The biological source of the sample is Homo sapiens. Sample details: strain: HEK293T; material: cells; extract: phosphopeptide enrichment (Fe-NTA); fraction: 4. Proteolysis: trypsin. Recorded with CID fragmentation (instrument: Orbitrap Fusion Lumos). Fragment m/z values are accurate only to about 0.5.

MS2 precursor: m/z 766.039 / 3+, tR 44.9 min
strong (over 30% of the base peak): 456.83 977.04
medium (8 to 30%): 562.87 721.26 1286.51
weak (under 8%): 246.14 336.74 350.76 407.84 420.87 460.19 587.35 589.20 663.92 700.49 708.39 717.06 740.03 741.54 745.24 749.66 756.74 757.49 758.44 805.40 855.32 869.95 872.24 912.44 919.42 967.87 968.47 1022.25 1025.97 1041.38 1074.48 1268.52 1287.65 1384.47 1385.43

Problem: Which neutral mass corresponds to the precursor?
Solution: The expression (m/z − 1.00728) × 3 evaluates to 2295.095 Da.

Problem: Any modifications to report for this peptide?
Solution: Yes. Modification entry: a TMT 6/10/11-plex tag on the N-terminus, a TMT 6/10/11-plex tag on K1 and phosphorylation on S11.

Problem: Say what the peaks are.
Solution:
* 246.14 = y(2)
* 350.76 = b(2)^2
* 456.83 = b(4)^2
* 460.19 = y(4)
* 562.87 = b(6)^2
* 663.92 = b(8)^2
* 700.49 = b(2)
* 721.26 = b(9)^2
* 749.66 = y(14)-98^2
* 757.49 = y(7)-98
* 758.44 = y(7)-98 M+1
* 805.40 = b(11)-98^2
* 869.95 = b(12)-98^2
* 912.44 = b(4)
* 977.04 = b(14)-98^2
* 1025.97 = b(14)^2
* 1074.48 = y(10)-98
* 1286.51 = y(12)-98
* 1384.47 = y(12)
* 1385.43 = y(12) M+1

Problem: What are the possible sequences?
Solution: [+229.1629]-K[+229.1629]IPDPDSDDVS[+79.9663]EVDAR [secure, 99%]

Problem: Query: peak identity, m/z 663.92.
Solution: Ion b(8)^2 is the peak at m/z 663.92: the first 8 residues (KIPDPDSD), charge 2+.

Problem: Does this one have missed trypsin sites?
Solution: 1 (after K1).

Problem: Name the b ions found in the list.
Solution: b2, b4, b6, b8, b9 and b14.